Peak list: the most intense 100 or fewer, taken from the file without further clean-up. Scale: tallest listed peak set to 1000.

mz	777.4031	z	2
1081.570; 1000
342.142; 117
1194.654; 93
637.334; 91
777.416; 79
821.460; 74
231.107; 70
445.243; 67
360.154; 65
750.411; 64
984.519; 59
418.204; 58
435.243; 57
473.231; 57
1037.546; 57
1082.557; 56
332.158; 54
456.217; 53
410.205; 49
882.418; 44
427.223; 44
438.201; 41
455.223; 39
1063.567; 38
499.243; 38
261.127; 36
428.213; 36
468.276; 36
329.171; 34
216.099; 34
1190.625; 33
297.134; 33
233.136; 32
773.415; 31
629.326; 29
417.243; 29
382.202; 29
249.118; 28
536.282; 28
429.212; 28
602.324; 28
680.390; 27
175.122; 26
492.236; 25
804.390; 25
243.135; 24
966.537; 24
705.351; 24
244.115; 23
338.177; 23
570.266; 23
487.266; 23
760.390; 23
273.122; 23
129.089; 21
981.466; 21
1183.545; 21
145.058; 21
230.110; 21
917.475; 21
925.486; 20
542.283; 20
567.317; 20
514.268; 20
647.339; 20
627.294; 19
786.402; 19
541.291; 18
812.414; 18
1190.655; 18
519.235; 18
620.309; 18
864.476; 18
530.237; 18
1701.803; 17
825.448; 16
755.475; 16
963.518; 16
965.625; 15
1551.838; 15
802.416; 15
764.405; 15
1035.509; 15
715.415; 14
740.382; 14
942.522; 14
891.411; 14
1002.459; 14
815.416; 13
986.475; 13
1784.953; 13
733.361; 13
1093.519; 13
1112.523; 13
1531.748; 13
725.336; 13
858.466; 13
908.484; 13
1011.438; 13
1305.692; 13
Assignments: y1 (175.122), y2 (338.177), y3 (435.243), y4 (536.282), y5 (637.334), y6 (750.411), y7 (821.460), y8 (984.519), y9 (1081.570), y9++ (541.291), y10 (1194.654), b2 (145.058), b4 (360.154), b5 (473.231), b7 (733.361), b8 (804.390), b9 (917.475), y3-NH3 (418.204), y5-NH3 (620.309), y9-H2O (1063.567), y11-NH3 (1305.692), b4-H2O (342.142), b5-H2O (455.223), b5-NH3 (456.217), a4 (332.158), a5 (445.243), SQ internal (216.099), PY internal (261.127), GSQ internal (273.122), PYAITT internal (647.339)
Interpretation: SGSQLPYAITTPYR
Confidence in the match: confident
Modified residues: none
Precursor mass error: +2.0 ppm
Matched intensity: 57%
Backbone bonds with an ion: 11 of 13
Measured neutral mass: 1552.792 Da

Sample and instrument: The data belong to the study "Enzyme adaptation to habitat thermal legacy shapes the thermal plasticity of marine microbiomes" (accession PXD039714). The digesting enzyme was trypsin. The peptides were measured on TripleTOF 5600.